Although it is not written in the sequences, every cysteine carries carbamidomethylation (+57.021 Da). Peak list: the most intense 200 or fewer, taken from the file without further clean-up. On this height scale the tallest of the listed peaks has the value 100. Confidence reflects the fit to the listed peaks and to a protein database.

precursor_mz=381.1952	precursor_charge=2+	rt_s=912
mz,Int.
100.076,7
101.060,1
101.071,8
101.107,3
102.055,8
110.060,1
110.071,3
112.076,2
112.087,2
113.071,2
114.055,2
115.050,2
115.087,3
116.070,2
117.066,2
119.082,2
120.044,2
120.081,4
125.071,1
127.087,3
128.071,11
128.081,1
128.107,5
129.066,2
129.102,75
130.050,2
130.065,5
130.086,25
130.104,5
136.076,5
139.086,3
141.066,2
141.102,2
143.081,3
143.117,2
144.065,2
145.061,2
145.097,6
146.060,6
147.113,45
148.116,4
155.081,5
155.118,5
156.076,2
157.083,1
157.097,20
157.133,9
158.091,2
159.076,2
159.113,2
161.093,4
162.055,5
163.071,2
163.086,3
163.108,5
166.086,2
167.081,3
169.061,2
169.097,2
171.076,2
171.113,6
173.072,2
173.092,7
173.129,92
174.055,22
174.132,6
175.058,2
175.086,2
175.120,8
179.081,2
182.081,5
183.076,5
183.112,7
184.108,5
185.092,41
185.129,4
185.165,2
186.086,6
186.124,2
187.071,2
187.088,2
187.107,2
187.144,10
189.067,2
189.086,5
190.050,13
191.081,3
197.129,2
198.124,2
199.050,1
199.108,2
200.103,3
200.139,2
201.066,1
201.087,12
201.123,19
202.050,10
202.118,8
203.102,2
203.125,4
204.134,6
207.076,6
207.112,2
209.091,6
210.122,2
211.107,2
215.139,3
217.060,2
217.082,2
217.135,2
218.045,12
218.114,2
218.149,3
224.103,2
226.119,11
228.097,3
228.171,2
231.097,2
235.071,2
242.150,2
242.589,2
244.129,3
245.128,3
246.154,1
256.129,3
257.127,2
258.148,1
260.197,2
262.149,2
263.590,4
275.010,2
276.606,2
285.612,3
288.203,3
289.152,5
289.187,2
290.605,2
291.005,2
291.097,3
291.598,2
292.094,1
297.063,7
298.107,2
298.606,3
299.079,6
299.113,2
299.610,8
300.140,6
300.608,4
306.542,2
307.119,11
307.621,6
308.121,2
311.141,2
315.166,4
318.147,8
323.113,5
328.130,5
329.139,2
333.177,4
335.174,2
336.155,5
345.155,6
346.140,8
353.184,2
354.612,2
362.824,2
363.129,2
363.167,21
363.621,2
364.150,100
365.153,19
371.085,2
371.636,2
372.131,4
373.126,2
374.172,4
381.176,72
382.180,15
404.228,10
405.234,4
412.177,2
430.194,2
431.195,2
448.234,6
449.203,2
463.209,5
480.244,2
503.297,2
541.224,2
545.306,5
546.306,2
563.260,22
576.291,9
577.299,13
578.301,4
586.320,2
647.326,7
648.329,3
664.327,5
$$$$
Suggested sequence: PSPFEGK
Conf.: strong, 95%
Modifications: none
Chemical formula: C35H52N8O11
Monoisotopic mass: 760.3756 Da
Error: +0.4 ppm
Matched intensity: 22%
Cleavages seen: 6 of 6
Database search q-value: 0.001
Source protein: Serine/threonine-protein phosphatase 1 regulatory subunit 10 (PPP1R10, Q96QC0)
Location: 319-325
Ions assigned: 129.102 = y1-H2O; 147.113 = y1; 185.092 = b2; 130.086 = y1-NH3; 157.097 = a2; 577.299 = y5; 102.055 = imm(E); 204.134 = y2; 664.327 = y6; 289.152 = y5++; 333.177 = y3; 120.081 = imm(F); 578.301 = y5 iso1; 315.166 = y3-H2O; 148.116 = y1 iso1; 167.081 = b2-H2O; 101.107 = imm(K); 480.244 = y4; 187.107 = y2-NH3; 186.124 = y2-H2O

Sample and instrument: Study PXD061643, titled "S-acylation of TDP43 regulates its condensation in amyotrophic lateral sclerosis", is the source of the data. Taxonomy: Homo sapiens. Conditions of this sample: strain: SH-SY5Y; material: cells; genotype: TurboID-TDP43 wild type; extract: streptavidin pull-down. Proteolysis was carried out with trypsin. Instrument: Q Exactive, HCD.